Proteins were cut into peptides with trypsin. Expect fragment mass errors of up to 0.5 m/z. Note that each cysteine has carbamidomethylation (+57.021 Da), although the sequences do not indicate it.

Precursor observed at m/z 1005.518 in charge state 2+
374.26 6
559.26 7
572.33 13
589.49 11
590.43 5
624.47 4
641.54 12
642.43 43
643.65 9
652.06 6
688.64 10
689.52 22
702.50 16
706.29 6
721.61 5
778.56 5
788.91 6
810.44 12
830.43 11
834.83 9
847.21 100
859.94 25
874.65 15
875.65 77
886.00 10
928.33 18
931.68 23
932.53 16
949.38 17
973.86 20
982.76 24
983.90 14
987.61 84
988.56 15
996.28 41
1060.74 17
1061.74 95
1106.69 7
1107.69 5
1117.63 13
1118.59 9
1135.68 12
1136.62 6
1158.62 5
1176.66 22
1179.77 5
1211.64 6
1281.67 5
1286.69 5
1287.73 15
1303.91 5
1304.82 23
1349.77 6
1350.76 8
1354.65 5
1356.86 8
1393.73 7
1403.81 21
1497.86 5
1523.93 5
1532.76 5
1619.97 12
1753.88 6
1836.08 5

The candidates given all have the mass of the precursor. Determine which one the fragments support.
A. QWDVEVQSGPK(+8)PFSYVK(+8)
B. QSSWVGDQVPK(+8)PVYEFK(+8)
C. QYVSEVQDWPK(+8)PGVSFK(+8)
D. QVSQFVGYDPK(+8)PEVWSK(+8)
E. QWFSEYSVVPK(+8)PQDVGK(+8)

Answer C: QYVSEVQDWPK(+8)PGVSFK(+8). Looking at matched b and y ions, we get 1 for A, 2 for B, 17 for C, 4 for D and 2 for E.

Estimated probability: 99%
Identified fragments: 374.26 = b3-NH3+ | 624.47 = y6-H2O+ | 642.43 = y6+ | 689.52 = b6-NH3+ | 702.50 = y12++ | 706.29 = b6+ | 778.56 = y7+ | 810.44 = y14++ | 859.94 = y15++ | 875.65 = y8+ | 949.38 = b8+ | 996.28 = precursor-H2O++ | 1061.74 = y9+ | 1117.63 = b9-H2O+ | 1135.68 = b9+ | 1136.62 = b9+ isotope | 1158.62 = y10-H2O+ | 1176.66 = y10+ | 1286.69 = y11-H2O+ | 1287.73 = y11-NH3+ | 1304.82 = y11+ | 1350.76 = b11-H2O+ | 1403.81 = y12+ | 1532.76 = y13+ | 1619.97 = y14+